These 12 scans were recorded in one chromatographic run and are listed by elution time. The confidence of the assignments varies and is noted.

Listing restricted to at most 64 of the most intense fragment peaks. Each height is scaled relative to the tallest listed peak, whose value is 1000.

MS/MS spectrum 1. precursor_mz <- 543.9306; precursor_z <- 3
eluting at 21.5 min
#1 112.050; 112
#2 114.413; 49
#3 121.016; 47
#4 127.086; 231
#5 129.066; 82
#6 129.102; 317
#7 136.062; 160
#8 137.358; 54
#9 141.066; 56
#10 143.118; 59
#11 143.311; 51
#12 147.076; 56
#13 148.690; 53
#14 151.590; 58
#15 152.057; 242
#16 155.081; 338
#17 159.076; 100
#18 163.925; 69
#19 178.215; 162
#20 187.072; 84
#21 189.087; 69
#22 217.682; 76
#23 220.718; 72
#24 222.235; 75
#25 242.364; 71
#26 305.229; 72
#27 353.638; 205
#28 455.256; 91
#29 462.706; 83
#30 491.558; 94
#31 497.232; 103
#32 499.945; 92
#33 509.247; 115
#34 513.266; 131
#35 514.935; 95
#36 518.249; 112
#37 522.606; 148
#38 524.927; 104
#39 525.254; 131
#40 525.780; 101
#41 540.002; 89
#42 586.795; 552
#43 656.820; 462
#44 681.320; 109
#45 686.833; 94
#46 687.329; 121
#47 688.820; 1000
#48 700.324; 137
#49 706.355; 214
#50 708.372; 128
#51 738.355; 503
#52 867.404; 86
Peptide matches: not identified

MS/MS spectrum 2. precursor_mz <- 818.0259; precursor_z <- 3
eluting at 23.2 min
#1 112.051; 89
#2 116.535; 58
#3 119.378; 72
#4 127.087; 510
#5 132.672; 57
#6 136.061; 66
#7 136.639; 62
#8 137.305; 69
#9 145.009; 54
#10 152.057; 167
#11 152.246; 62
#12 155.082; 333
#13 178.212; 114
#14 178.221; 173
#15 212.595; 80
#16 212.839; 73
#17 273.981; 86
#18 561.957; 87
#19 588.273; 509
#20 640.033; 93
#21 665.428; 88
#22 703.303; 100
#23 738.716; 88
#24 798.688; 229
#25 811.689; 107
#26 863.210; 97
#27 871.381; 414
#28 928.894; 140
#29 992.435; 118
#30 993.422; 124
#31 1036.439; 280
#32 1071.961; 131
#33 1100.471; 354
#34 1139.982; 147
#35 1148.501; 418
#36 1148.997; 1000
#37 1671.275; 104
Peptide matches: no reliable match

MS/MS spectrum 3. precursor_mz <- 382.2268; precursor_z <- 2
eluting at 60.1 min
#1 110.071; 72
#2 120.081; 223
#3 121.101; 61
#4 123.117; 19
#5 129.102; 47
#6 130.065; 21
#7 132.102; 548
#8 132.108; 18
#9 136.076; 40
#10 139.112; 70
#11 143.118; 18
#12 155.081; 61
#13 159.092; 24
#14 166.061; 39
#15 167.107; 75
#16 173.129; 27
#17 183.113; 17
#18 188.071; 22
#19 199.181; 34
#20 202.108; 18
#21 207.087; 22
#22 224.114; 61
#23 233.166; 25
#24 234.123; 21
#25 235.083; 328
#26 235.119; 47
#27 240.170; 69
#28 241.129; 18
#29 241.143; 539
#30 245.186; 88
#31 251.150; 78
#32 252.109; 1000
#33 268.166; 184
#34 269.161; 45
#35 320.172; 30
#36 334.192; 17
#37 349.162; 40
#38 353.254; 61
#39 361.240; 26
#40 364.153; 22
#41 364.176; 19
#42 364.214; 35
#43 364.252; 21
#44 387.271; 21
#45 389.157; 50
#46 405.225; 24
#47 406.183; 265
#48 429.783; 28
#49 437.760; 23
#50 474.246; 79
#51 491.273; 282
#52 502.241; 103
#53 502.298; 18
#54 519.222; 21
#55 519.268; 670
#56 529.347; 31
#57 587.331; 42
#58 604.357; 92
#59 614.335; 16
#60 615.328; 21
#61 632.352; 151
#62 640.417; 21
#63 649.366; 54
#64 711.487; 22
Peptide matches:
- NHPGLLL - 80%
Labelled peaks: 252.109 b2, 519.268 b5, 132.102 y1, 235.083 b2-NH3, 491.273 a5, 406.183 b4, 268.166 internal-PGL, 632.352 b6, 502.241 b5-NH3, 604.357 a6, 245.186 y2, 110.071 imm H, 224.114 a2, 155.081 internal-PG, 389.157 b4-NH3, 235.119 internal-HP, 349.162 b3, 405.225 internal-HPGL, 615.328 b6-NH3

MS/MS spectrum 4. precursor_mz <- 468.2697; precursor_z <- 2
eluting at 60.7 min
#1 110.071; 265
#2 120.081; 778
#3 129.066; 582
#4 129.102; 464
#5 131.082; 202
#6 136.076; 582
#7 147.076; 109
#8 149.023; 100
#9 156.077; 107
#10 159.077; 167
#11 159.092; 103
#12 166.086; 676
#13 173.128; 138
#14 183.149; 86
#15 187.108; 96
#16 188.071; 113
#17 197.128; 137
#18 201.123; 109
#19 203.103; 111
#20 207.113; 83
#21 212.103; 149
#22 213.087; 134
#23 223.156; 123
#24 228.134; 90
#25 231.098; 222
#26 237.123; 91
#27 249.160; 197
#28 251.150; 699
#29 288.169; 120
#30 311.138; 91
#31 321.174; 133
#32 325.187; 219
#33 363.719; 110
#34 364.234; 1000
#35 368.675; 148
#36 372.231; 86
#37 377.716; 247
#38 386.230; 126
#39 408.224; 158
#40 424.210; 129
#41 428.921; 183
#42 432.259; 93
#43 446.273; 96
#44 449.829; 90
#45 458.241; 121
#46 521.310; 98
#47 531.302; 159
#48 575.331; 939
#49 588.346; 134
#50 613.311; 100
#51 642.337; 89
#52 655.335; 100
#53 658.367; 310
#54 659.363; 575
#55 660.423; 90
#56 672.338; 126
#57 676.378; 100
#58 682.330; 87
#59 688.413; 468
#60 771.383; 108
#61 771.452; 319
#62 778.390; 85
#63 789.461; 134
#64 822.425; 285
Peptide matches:
- SLFRALTE-[Amidated] - 80%
Labelled peaks: 575.331 b5, 120.081 imm F, 129.066 y1-H2O, 688.413 b6, 771.452 b7-H2O, 173.128 a2, 789.461 b7, 588.346 y5, 386.230 b7-H2O^2+, 288.169 b5^2+, 201.123 b2, 147.076 y1, 660.423 a6

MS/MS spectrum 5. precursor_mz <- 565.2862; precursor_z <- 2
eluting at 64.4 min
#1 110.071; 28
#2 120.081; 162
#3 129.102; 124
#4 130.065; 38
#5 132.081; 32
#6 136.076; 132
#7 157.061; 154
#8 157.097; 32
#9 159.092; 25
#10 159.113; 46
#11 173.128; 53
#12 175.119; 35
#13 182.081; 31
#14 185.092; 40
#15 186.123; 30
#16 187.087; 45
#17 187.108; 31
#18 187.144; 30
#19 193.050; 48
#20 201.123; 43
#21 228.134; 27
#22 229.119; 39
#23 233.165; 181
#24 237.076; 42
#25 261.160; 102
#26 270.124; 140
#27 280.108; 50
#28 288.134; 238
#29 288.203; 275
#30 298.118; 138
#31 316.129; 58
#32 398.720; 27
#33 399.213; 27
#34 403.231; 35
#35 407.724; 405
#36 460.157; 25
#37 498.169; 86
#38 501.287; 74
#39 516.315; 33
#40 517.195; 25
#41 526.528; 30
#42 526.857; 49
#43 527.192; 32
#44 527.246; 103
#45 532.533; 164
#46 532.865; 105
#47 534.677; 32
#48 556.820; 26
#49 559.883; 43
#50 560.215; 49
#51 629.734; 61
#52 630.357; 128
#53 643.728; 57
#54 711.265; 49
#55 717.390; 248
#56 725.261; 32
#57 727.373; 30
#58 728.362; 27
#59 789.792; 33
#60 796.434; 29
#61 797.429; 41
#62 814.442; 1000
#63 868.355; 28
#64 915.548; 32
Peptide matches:
- EWPSNLDLR - 99%
PTMs: none
Elemental formula: C50H76N14O16
Matched intensity: 53%
Backbone bonds with an ion: 7 of 8
Residues whose order the peaks leave open: E1-W2
Labelled peaks: 814.442 y7, 407.724 y7^2+, 288.203 y2, 717.390 y6, 288.134 a2, 298.118 b2-H2O, 630.357 y5, 527.246 internal-PSNLD, 316.129 b2, 201.123 internal-LD-CO, 185.092 internal-PS, 229.119 internal-LD, 175.119 y1, 403.231 y3, 516.315 y4, 157.097 internal-PS-CO, 796.434 y7-H2O, 228.134 internal-NL, 399.213 y7-NH3^2+, 398.720 y7-H2O^2+, 159.092 imm W

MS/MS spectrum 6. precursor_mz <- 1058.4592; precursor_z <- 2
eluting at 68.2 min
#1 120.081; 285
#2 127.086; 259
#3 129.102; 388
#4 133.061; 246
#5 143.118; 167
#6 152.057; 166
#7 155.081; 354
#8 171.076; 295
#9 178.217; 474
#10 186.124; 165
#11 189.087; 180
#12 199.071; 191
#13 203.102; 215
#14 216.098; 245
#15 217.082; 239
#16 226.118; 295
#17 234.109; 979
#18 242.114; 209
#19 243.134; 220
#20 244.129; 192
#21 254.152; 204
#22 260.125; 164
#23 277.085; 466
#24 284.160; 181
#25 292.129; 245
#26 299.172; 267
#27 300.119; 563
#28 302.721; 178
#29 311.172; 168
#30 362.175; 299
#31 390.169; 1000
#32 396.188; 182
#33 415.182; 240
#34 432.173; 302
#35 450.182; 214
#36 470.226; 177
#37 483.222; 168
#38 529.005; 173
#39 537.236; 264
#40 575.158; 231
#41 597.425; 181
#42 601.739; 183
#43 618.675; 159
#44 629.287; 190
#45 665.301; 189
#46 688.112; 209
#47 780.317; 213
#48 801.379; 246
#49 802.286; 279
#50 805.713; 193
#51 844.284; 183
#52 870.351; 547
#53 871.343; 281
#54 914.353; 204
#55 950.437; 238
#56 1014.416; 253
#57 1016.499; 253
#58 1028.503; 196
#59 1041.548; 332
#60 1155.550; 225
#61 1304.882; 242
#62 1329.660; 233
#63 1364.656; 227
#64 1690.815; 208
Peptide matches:
- M[Oxidation]ELFQDSGNTDIEGIDTTN - 90%
PTMs: oxidation on M1
Elemental formula: C86H134N22O38S
Matched intensity: 30%
Backbone bonds with an ion: 8 of 18
Residues whose order the peaks leave open: M1-E2, S7-I15, D16-T17
Labelled peaks: 390.169 b3, 234.109 y2, 277.085 b2, 432.173 y4-H2O, 362.175 a3, 120.081 imm F, 537.236 b4, 133.061 y1, 216.098 y2-H2O, 415.182 internal-DIEG, 217.082 y2-NH3, 450.182 y4, 780.317 b6, 665.301 b5

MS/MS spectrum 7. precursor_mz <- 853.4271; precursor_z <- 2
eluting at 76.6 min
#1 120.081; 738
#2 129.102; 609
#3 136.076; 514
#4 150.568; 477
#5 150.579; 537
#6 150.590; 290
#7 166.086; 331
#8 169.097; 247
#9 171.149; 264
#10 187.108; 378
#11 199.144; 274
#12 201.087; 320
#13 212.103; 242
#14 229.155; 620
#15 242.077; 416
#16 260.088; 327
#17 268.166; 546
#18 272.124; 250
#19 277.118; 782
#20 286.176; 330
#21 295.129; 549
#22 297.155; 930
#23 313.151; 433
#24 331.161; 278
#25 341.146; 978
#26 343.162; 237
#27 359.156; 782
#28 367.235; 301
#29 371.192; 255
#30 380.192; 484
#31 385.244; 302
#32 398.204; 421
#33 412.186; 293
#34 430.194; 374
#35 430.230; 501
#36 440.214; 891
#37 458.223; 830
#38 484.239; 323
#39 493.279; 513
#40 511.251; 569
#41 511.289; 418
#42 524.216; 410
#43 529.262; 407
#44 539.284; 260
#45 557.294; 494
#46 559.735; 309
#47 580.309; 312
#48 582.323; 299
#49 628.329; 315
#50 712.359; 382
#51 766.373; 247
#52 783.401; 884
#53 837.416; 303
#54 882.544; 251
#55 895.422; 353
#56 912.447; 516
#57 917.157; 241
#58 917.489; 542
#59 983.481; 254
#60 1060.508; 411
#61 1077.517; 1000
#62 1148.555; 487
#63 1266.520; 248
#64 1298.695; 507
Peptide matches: unidentified

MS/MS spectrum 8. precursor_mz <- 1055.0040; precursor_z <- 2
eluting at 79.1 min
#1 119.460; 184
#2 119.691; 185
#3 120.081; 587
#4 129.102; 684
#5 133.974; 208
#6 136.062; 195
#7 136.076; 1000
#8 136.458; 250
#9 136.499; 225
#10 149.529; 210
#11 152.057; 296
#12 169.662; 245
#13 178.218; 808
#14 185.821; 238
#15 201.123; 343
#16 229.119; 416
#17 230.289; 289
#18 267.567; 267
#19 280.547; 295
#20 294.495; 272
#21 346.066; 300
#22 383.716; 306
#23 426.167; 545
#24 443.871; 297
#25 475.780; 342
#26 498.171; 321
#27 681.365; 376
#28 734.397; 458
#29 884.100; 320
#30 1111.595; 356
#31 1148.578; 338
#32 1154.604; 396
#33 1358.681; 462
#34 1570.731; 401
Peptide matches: no peptide assigned

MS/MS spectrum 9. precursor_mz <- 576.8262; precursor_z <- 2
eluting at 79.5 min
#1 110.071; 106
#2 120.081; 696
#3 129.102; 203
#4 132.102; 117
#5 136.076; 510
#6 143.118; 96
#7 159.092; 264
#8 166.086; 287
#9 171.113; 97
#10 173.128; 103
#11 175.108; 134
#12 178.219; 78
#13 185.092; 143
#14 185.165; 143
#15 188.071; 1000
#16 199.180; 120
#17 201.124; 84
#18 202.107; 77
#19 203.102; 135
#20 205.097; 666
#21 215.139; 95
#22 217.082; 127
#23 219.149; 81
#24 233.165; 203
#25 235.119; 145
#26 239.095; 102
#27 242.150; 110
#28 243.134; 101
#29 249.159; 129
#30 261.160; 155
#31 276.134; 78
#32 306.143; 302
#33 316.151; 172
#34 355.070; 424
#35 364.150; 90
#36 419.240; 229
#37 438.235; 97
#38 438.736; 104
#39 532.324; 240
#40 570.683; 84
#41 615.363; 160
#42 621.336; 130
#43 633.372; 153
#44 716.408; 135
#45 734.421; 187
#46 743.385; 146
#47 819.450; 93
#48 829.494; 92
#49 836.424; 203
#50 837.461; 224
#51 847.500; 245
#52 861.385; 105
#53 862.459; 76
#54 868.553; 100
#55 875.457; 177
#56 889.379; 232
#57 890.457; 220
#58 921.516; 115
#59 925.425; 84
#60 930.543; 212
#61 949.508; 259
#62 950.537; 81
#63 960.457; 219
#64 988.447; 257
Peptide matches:
- TTIPHALLTW - 95%
PTMs: none
Elemental formula: C55H85N13O14
Matched intensity: 31%
Backbone bonds with an ion: 6 of 9
Residues whose order the peaks leave open: P4-A6
Labelled peaks: 205.097 y1, 306.143 y2, 159.092 imm W, 847.500 b8, 532.324 internal-PHALL, 419.240 y7^2+, 837.461 y7, 930.543 b9-H2O, 734.421 b7, 633.372 internal-PHALLT, 185.092 b2-H2O, 203.102 b2, 716.408 b7-H2O, 175.108 a2, 621.336 b6, 110.071 imm H, 819.450 y7-H2O, 829.494 b8-H2O, 950.537 y8

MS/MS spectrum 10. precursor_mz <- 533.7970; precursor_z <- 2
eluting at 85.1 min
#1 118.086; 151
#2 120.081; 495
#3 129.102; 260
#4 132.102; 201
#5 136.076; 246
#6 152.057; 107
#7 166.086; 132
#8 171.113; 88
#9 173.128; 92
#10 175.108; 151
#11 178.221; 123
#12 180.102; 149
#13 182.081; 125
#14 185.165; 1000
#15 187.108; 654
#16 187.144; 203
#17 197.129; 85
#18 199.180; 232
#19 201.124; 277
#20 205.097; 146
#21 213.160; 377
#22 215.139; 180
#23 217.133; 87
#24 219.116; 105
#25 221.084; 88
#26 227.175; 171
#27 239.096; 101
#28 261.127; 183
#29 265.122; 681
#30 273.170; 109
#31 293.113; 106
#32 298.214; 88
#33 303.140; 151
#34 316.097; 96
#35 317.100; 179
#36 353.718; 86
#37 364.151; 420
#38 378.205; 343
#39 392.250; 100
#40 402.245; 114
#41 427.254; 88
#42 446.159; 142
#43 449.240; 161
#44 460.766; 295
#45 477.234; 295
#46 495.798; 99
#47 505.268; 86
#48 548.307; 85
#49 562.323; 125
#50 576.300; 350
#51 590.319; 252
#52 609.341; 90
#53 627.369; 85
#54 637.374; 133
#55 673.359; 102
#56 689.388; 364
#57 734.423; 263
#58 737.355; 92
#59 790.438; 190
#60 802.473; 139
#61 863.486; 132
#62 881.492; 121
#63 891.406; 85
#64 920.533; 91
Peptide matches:
- LVYEAIIM[Oxidation]V - 95%
PTMs: oxidation on M8
Elemental formula: C50H83N9O14S
Matched intensity: 44%
Backbone bonds with an ion: 6 of 8
Residues whose order the peaks leave open: L1-V2, Y3-E4
Labelled peaks: 185.165 a2, 265.122 y2, 364.151 internal-YEA, 213.160 b2, 689.388 b6, 576.300 b5, 378.205 y3, 477.234 internal-YEAI, 201.124 y2-CH4SO, 136.076 imm Y, 790.438 y7-CH4SO, 118.086 y1, 802.473 b7, 562.323 y5, 673.359 y6-H2O, 427.254 internal-EAII, 298.214 internal-AII, 505.268 b4, 548.307 a5, 627.369 y6-CH4SO

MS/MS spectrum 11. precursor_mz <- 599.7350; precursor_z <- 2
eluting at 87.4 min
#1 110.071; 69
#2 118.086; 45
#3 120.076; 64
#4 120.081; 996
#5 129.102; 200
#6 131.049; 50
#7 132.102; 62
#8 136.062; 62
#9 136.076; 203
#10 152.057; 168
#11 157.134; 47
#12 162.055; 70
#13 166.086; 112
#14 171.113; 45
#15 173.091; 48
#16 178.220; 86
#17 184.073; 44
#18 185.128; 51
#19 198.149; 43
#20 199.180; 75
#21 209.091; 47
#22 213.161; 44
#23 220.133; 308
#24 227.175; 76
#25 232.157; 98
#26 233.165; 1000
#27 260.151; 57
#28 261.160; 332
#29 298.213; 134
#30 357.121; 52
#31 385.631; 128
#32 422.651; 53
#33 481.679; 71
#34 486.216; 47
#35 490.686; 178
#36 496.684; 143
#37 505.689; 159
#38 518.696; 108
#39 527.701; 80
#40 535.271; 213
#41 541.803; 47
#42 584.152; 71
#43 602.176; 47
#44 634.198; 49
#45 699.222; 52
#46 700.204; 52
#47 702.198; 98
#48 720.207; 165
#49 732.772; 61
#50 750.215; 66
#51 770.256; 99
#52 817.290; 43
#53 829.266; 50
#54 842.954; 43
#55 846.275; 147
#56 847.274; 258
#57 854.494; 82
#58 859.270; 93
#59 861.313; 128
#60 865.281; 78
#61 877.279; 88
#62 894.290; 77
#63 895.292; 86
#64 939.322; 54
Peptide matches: unknown

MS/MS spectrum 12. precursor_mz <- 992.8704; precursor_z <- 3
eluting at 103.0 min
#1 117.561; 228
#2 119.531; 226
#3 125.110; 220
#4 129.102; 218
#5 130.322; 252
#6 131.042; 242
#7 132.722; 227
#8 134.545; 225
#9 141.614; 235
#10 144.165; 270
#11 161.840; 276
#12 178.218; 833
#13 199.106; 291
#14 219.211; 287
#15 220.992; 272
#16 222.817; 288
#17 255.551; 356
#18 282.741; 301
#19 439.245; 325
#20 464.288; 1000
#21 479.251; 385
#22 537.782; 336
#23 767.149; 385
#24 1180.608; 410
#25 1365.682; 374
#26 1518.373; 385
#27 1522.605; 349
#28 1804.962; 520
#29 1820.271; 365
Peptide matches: no confident match

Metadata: Sample origin: Homo sapiens. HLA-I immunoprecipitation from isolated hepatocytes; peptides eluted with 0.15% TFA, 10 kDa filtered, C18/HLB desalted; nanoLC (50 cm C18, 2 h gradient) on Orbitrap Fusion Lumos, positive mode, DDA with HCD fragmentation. Sample conditions: extract: HLA-I bound peptides (immunoprecipitation). No protease digestion was performed before the peptides were measured. Recorded with HCD fragmentation (instrument: Orbitrap Fusion Lumos).